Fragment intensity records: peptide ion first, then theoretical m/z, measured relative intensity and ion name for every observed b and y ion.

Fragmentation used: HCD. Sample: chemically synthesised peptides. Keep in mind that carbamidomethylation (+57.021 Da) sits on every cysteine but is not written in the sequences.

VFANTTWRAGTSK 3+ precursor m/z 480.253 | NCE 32
147.113=12 (y1)
234.145=12 (y2)
247.144=20 (b2)
318.181=1 (b3)
335.193=3 (y3)
392.214=4 (y4)
403.219=2 (y7++)
453.743=8 (y8++)
463.251=6 (y5)
504.267=21 (y9++)
552.783=15 (b10++)
561.289=38 (y10++)
596.807=100 (y11++)
619.352=8 (y6)
670.341=45 (y12++)
805.432=21 (y7)
906.479=21 (y8)
1007.527=17 (y9)
1104.558=2 (b10)
1121.570=8 (y10)
1192.607=2 (y11)

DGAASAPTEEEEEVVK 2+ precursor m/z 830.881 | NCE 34
147.113=9 (y1)
173.056=40 (b2)
244.093=100 (b3)
246.181=10 (y2)
315.130=24 (b4)
345.250=6 (y3)
402.162=12 (b5)
473.199=6 (b6)
474.292=12 (y4)
594.785=31 (y10++)
603.335=10 (y5)
630.304=5 (y11++)
732.377=8 (y6)
861.420=9 (y7)
990.463=7 (y8)
1091.510=8 (y9)
1188.563=71 (y10)
1259.600=12 (y11)
1346.632=11 (y12)
1417.669=2 (y13)

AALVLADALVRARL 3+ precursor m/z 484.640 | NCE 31
143.081=8 (b2)
256.166=18 (b3)
355.234=4 (b4)
399.769=16 (y7++)
457.283=5 (y8++)
492.801=38 (y9++)
549.343=100 (y10++)
598.877=65 (y11++)
655.419=28 (y12++)
690.938=4 (y13++)

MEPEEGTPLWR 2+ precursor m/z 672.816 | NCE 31
175.119=15 (y1)
261.090=17 (b2)
361.198=4 (y2)
474.282=3 (y3)
542.775=100 (y9++)
571.335=42 (y4)
672.383=84 (y5)
729.404=41 (y6)
858.447=67 (y7)
987.489=39 (y8)
1084.542=59 (y9)
1213.585=3 (y10)

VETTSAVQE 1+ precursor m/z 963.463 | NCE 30
229.118=43 (b2)
276.119=78 (y2)
330.166=45 (b3)
589.283=100 (b6)
688.351=53 (b7)

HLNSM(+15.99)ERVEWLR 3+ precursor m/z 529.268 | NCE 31
175.119=25 (y1)
251.150=66 (b2)
429.751=9 (y6++)
474.282=16 (y3)
494.272=6 (y7++)
556.761=9 (b9++)
603.325=9 (y4)
611.306=9 (y9++)
649.801=6 (b10++)
668.327=100 (y10++)
702.393=9 (y5)
706.343=3 (b11++)
724.869=88 (y11++)

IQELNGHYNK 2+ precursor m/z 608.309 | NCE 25
147.113=5 (y1)
242.150=57 (b2)
261.156=9 (y2)
371.193=25 (b3)
424.219=11 (y3)
484.277=5 (b4)
487.738=6 (y8++)
535.257=1 (b9++)
551.767=36 (y9++)
561.278=4 (y4)
598.320=2 (b5)
618.299=12 (y5)
732.342=24 (y6)
792.400=8 (b7)
845.426=28 (y7)
955.463=6 (b8)
974.469=100 (y8)
1069.506=6 (b9)
1102.528=8 (y9)

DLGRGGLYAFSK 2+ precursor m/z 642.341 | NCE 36
147.113=39 (y1)
229.118=4 (b2)
234.145=80 (y2)
335.188=1 (b7++)
381.213=24 (y3)
416.719=7 (b8++)
442.241=8 (b4)
452.250=16 (y4)
528.285=3 (y10++)
556.284=5 (b6)
584.827=17 (y11++)
615.314=5 (y5)
669.368=35 (b7)
832.431=55 (b8)
842.441=7 (y8)
903.468=100 (b9)
1050.537=31 (b10)
1055.563=3 (y10)
1137.569=11 (b11)

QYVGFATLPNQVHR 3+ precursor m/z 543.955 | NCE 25
175.119=5 (y1)
292.129=7 (b2)
312.178=5 (y2)
375.704=72 (y6++)
391.198=3 (b3)
411.246=4 (y3)
432.246=12 (y7++)
482.770=12 (y8++)
518.288=37 (y9++)
539.305=4 (y4)
591.823=12 (y10++)
620.333=56 (y11++)
653.348=7 (y5)
669.867=21 (y12++)
750.401=100 (y6)
751.399=23 (y13++)
767.372=5 (b7)
863.485=9 (y7)
964.532=6 (y8)

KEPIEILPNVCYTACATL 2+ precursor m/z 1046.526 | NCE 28
132.102=4 (y1)
233.150=15 (y2)
258.145=7 (b2)
304.187=5 (y3)
464.217=14 (y4)
468.282=10 (b4)
535.254=4 (y5)
597.324=11 (b5)
636.302=4 (y6)
647.347=7 (b11++)
710.408=50 (b6)
728.879=9 (b12++)
779.403=15 (b13++)
799.365=5 (y7)
814.921=10 (b14++)
823.492=100 (b7)
894.937=8 (b15++)
930.455=9 (b16++)
959.396=9 (y8)
980.979=14 (b17++)
1133.656=21 (b10)
1269.560=31 (y11)
1293.687=6 (b11)
1382.644=5 (y12)